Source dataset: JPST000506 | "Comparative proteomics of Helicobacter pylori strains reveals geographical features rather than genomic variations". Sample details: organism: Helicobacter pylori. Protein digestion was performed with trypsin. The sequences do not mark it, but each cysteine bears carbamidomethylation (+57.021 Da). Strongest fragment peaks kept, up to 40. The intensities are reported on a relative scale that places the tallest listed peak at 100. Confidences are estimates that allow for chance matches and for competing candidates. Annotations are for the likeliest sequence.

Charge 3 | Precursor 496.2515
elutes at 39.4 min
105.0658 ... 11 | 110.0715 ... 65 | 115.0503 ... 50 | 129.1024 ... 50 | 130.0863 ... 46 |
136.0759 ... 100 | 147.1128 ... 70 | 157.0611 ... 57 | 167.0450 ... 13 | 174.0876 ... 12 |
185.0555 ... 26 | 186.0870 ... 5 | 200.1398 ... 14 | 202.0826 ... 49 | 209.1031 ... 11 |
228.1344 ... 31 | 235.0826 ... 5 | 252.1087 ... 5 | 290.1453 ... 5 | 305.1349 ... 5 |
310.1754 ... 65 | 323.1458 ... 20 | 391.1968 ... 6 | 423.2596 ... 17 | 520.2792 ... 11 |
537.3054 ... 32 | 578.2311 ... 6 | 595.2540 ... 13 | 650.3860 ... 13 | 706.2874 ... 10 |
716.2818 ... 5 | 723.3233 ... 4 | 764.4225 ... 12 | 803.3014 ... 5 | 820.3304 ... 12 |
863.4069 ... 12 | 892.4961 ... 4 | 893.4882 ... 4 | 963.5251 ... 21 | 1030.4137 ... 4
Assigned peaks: y1 (147.1128), y2 (310.1754), y3 (423.2596), y4 (537.3054), y5 (650.3860), y6 (764.4225), y7 (892.4961), y8 (963.5251), b2 (202.0826), b6 (595.2540), b7 (723.3233), y1-H2O (129.1024), y1-NH3 (130.0863), y4-NH3 (520.2792), b2-NH3 (185.0555), b6-NH3 (578.2311), b7-NH3 (706.2874), b8-NH3 (820.3304), a2 (174.0876), internal NA (186.0870), internal NL-CO (200.1398), internal HA (209.1031), internal NL (228.1344), internal NH (252.1087), internal ANH (323.1458), internal NLY (391.1968), immonium H (110.0715), immonium Y (136.0759)
Putative peptide: SNANHAQNLNLYK - confident, 99%
Mods: none
Chemical formula: C63H99N21O21
Theoretical neutral mass: 1485.7324 Da
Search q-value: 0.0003
Protein: Glutamyl-tRNA reductase (hemA, P56125)
Protein positions: 431-443
Taxon: Helicobacter pylori
Precursor neutral mass: 1485.733 Da